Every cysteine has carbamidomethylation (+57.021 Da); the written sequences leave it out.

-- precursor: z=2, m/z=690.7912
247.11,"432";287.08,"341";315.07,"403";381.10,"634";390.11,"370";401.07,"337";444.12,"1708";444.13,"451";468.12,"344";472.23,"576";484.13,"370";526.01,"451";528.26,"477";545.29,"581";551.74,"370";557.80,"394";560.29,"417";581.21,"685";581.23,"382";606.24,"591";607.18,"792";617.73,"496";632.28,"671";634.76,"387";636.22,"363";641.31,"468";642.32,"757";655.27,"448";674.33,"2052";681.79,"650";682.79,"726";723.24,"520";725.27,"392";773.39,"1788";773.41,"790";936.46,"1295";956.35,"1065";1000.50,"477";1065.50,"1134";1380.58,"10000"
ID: AY(+79.97)EYVECPIR as its M+1 isotope
Certainty: very likely
Runners-up: n/a
Mods: phosphorylation on Y2
Elemental formula: C58H87N14O21PS
Monoisotopic mass: 1378.5629 Da
Bond coverage: 5 of 9
Order taken from the database: A1-Y2, C7-R10
Peak identities: 674.33 -> y5, 773.39 -> y6, 444.12 -> b3, 936.46 -> y7, 1065.50 -> y8, 607.18 -> b4, 545.29 -> y4, 528.26 -> y4-NH3, 641.31 -> p-H3PO4^2, 315.07 -> b2, 287.08 -> a2

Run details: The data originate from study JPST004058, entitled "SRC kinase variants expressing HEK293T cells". Source organism: Homo sapiens. The sample: strain: HEK293T; material: cell lysate; extract: TiO2 phosphopeptide enrichment. Digestion enzyme: trypsin.